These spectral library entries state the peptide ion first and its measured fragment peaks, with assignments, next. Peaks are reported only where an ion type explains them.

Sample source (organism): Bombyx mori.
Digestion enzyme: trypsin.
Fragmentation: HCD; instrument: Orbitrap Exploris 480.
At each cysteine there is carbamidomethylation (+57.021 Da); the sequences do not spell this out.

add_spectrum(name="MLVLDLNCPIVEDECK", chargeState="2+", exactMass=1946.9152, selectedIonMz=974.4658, mz_array=np.array([183.150, 185.165, 201.124, 211.145, 213.161, 217.138, 228.135, 229.118, 245.133, 275.082, 307.144, 328.188, 342.204, 344.201, 371.177, 418.177, 436.187, 456.244, 503.192, 551.215, 554.285, 572.314, 662.244, 680.257, 683.330, 779.326, 892.415, 959.469, 971.454, 989.465, 1132.477, 1149.495, 1246.514, 1263.540, 1376.627, 1491.651, 1604.737, 1703.812]), intensity_array=np.array([4.3, 10.6, 4.0, 3.6, 12.0, 71.3, 3.9, 6.8, 100.0, 5.5, 15.1, 15.4, 3.6, 42.5, 3.9, 5.9, 6.5, 3.5, 5.0, 19.5, 7.4, 12.3, 6.0, 29.0, 4.6, 28.3, 3.7, 3.6, 4.2, 58.1, 4.5, 24.4, 3.9, 25.8, 14.4, 22.5, 14.4, 3.9]), ann=["int. PI-28", "int. LV-28", "int. LD-28", "int. PI", "int. LV", "a2", "int. LN", "int. LD", "b2", "int. NC", "y2", "int. VLD", "int. LDL", "b3", "int. CPI", "y3-18", "y3", "int. LDLN", "int. DLNC", "y4", "int. PIVED", "b5", "y5-18", "y5", "int. PIVEDE", "y6", "y7", "b8", "y8-18", "y8", "y9-17", "y9", "y10-17", "y10", "y11", "y12", "y13", "y14"])
Estimated confidence: near certain